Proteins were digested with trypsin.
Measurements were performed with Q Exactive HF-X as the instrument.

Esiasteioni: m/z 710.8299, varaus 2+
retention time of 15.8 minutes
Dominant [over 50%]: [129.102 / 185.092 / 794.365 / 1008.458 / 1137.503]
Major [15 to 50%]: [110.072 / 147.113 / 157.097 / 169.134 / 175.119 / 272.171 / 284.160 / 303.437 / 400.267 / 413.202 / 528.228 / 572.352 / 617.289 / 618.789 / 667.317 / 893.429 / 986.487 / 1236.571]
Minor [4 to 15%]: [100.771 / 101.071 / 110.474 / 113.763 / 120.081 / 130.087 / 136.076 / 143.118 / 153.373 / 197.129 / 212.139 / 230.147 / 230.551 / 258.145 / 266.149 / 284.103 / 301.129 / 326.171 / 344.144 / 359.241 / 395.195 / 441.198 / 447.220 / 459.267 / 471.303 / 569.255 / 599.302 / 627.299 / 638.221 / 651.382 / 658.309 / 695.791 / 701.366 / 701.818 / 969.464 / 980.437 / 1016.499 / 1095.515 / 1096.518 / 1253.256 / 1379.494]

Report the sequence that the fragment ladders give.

Since the precursor at m/z 710.8299 has charge 2+, its neutral mass is 1419.645 Da.

Reading the y ions from the C-terminus, with water plus a proton (19.018) as the start:
y1 175.119: +156.101 = R
y2 272.171: +97.052 = P
y3 400.267: +128.096 = K
y4 471.303: +71.036 = A
y5 572.352: +101.049 = T
y6 794.365: +222.013 = C(+119.00)
y7 893.429: +99.064 = V
y8 1008.458: +115.029 = D
y9 1137.503: +129.045 = E
y10 1236.571: +99.068 = V
Delta (MH+ - last y): 184.08 = maybe P + S; order not shown

b series (read from the N-terminus; start 1.007, a proton):
b2 185.092: +184.085 = maybe P + S; order not shown
b3 284.160: +99.068 = V
b4 413.202: +129.042 = E
b5 528.228: +115.026 = D
b6 627.299: +99.071 = V

Partial sequence: <gap 184.085>VEDVC[Cysteinyl]TAKPR.

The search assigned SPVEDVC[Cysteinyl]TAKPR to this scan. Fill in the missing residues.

- SP: calculated 184.085, observed 184.085
Calculated mass 1419.649 Da; observed 1419.645 Da.

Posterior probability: 90%
Marked peaks:
ion	m/z
y(9)	1137.503
y(6)	794.365
b(2)	185.092
y(8)	1008.458
y(10)	1236.571
a(2)	157.097
y(2)	272.171
y(11)++	667.317
b(3)	284.160
y(7)	893.429
b(5)	528.228
int PV-CO	169.134
y(1)	175.119
y(5)	572.352
y(10)++	618.789
b(4)	413.202
y(3)	400.267
int PV	197.129
b(3)-H2O	266.149
y(11)-H2O++	658.309
b(6)	627.299
y(4)	471.303
int PVED	441.198
y(9)++	569.255
y(7)++	447.220
int PVE	326.171
a(6)	599.302
int VED	344.144
b(4)-H2O	395.195